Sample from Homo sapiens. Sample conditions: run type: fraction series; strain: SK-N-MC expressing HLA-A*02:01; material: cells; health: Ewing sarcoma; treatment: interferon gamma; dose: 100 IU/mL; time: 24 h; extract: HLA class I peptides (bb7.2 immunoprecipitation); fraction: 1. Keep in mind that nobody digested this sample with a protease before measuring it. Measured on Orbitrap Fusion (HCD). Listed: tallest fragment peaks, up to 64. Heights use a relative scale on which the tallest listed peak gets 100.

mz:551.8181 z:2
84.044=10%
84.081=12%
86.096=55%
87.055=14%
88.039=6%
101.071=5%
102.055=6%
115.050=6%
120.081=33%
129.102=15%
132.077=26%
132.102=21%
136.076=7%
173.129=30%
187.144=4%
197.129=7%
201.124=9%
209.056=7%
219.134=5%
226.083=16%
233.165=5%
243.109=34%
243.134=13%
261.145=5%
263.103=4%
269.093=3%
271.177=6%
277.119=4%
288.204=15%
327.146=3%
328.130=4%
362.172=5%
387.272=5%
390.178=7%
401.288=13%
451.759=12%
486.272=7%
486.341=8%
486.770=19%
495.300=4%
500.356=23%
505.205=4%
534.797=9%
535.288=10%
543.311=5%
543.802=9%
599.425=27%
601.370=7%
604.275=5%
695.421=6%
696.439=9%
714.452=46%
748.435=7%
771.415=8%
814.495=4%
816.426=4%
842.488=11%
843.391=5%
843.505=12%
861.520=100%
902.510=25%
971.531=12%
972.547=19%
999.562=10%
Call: SLPRQLFEI (0.95)
Modifications: none
Molecular formula: C51H83N13O14
Calculated mass: 1101.6182 Da
Error: +3.1 ppm
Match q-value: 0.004
Protein match: Translation factor GUF1, mitochondrial (GUF1, Q8N442)
Residues: 589-597
Organism: Homo sapiens
Fragment ions: 86.096 = imm L/I; 120.081 = imm F; 173.129 = a(2); 902.510 = y(7); 132.102 = y(1); 243.134 = y(2)-H2O; 451.759 = y(7)(2+); 971.531 = b(8); 842.488 = b(7); 84.044 = imm E-H2O; 201.124 = b(2); 771.415 = int PRQLFE; 486.272 = b(8)(2+); 695.421 = b(6); 102.055 = imm E; 261.145 = y(2); 101.071 = imm Q; 814.495 = a(7)
Probable co-eluting peptide: NQFDVVIRL (2+), giving 243.109 = b(2); 288.204 = y(2); 390.178 = b(3); 401.288 = y(3); 500.356 = y(4); 505.205 = b(4); 599.425 = y(5); 604.275 = b(5); 714.452 = y(6); 816.426 = b(7); 861.520 = y(7)